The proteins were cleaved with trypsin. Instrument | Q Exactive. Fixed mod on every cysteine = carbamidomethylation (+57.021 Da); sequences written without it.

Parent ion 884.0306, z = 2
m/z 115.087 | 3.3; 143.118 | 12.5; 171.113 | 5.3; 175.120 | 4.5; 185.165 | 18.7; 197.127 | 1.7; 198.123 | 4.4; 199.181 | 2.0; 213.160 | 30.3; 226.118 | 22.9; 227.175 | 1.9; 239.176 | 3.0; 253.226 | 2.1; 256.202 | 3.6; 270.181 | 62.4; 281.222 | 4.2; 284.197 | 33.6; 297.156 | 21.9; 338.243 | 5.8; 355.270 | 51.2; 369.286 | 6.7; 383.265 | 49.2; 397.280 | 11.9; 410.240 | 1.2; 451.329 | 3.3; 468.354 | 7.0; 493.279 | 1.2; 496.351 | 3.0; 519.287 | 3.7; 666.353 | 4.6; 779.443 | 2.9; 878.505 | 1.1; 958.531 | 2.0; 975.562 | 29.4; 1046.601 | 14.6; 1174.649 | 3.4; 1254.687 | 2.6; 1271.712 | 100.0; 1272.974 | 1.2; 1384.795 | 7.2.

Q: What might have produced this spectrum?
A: VLGIIPQAPVLFSGTVR 99%

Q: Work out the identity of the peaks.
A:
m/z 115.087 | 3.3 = unassigned; 143.118 | 12.5 = int. LG-CO; 171.113 | 5.3 = int. LG; 175.120 | 4.5 = y1; 185.165 | 18.7 = a2; 197.127 | 1.7 = int. PV; 198.123 | 4.4 = int. PQ-CO; 199.181 | 2.0 = int. II-CO; 213.160 | 30.3 = b2; 226.118 | 22.9 = int. PQ; 227.175 | 1.9 = int. II; 239.176 | 3.0 = unassigned; 253.226 | 2.1 = unassigned; 256.202 | 3.6 = unassigned; 270.181 | 62.4 = b3; 281.222 | 4.2 = unassigned; 284.197 | 33.6 = int. LGI; 297.156 | 21.9 = int. PQA; 338.243 | 5.8 = unassigned; 355.270 | 51.2 = a4; 369.286 | 6.7 = unassigned; 383.265 | 49.2 = b4; 397.280 | 11.9 = int. LGII; 410.240 | 1.2 = int. IPQA; 451.329 | 3.3 = unassigned; 468.354 | 7.0 = a5; 493.279 | 1.2 = int. PQAPV; 496.351 | 3.0 = b5; 519.287 | 3.7 = y5; 666.353 | 4.6 = y6; 779.443 | 2.9 = y7; 878.505 | 1.1 = y8; 958.531 | 2.0 = y9-NH3; 975.562 | 29.4 = y9; 1046.601 | 14.6 = y10; 1174.649 | 3.4 = y11; 1254.687 | 2.6 = y12-NH3; 1271.712 | 100.0 = y12; 1272.974 | 1.2 = unassigned; 1384.795 | 7.2 = y13.

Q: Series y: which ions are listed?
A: y1, y5, y6, y7, y8, y9, y10, y11, y12 and y13.

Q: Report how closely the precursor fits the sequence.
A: A theoretical m/z of 884.0300 puts the error at +0.7 ppm.